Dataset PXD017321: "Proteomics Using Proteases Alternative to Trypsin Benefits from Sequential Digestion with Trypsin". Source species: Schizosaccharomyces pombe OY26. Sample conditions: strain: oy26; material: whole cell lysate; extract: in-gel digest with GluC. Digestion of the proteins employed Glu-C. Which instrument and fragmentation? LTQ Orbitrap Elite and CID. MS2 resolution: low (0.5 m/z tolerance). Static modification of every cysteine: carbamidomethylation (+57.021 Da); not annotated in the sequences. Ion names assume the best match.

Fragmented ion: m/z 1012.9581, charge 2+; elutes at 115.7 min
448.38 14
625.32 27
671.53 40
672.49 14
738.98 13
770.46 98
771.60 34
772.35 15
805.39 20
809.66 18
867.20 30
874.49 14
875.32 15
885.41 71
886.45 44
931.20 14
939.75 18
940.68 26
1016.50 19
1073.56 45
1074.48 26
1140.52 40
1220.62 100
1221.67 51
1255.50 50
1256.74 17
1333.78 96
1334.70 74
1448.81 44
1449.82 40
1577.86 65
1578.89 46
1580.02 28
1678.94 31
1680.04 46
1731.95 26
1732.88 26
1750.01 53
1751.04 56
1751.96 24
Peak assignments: 448.38 = y4; 805.39 = y7 +LDE; 1140.52 = y10 +MGF; 1255.50 = y11 +D; 671.53 = b5; 770.46 = b6 +V; 885.41 = b7 +D; 1016.50 = b8 +M; 1073.56 = b9 +G; 1220.62 = b10 +F; 1333.78 = b11 +L; 1448.81 = b12 +D; 1577.86 = b13 +E; 1678.94 = b14 +T; 1750.01 = b15 +A; 1731.95 = b15-H2O; 939.75 = y16++ or b16++; 672.49 = b5 iso1; 771.60 = b6 iso1; 886.45 = b7 iso1; 1074.48 = b9 iso1; 1221.67 = b10 iso1; 1334.70 = b11 iso1; 1449.82 = b12 iso1; 1578.89 = b13 iso1; 1732.88 = b15-H2O iso1; 1751.04 = b15 iso1
Top candidate: FIHCLVDMGFLDETAQE - near certain
Modifications: only the fixed ones
Bond coverage: 11 of 16
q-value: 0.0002
Species: Schizosaccharomyces pombe
Neutral mass: 2023.902 Da
Stretches of unproven order: F1-L5, Q16-E17